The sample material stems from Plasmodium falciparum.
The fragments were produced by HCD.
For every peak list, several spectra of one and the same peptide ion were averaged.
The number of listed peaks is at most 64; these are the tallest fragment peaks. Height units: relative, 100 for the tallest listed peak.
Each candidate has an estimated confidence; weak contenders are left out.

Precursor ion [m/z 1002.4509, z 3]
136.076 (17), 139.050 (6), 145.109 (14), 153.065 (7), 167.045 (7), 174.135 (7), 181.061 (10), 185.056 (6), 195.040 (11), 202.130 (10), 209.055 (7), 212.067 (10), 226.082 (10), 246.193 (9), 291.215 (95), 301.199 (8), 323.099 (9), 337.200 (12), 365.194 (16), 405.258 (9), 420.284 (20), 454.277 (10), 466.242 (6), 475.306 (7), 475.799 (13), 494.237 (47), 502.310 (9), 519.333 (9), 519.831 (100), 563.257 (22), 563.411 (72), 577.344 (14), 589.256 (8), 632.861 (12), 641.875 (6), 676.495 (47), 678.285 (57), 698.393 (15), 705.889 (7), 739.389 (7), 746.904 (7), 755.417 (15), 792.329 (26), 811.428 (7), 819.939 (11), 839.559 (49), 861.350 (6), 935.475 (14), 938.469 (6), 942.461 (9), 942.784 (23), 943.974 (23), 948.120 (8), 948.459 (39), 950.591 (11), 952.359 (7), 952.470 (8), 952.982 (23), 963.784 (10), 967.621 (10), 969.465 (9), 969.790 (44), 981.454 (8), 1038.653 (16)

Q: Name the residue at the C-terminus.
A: Lysine [K].

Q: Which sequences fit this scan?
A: [iTRAQ4plex]-GYES[Phospho]DNC[Carbamidomethyl]M[Oxidation]GLENNQDAQYLK[iTRAQ4plex]K[iTRAQ4plex]
Certainty: high

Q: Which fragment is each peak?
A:
136.076 → immonium Y
145.109 → tag ion
174.135 → a1+
202.130 → b1+
291.215 → y1+
337.200 → a2+
365.194 → b2+
420.284 → y4++
466.242 → a3+
475.799 → y5-NH3++
494.237 → b3+
519.831 → y6++
563.257 → b4-H3PO4+
563.411 → y2+
577.344 → y7++
632.861 → y8-NH3++
676.495 → y3+
678.285 → b5-H3PO4+
698.393 → y9++
746.904 → y10-NH3++
755.417 → y10++
792.329 → b6-H3PO4+
811.428 → y11-NH3++
819.939 → y11++
839.559 → y4+
950.591 → y5-NH3+
952.359 → b7-H3PO4+
967.621 → y5+
969.790 → precursor-H3PO4+++
1038.653 → y6+

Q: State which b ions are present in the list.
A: b1, b2 and b3.

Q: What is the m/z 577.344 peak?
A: The m/z 577.344 peak is y7++, meaning the last 7 residues (DAQYLKK), charge 2+.

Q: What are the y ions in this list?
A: y1, y2, y3, y4, y5, y6, y7, y9, y10 and y11.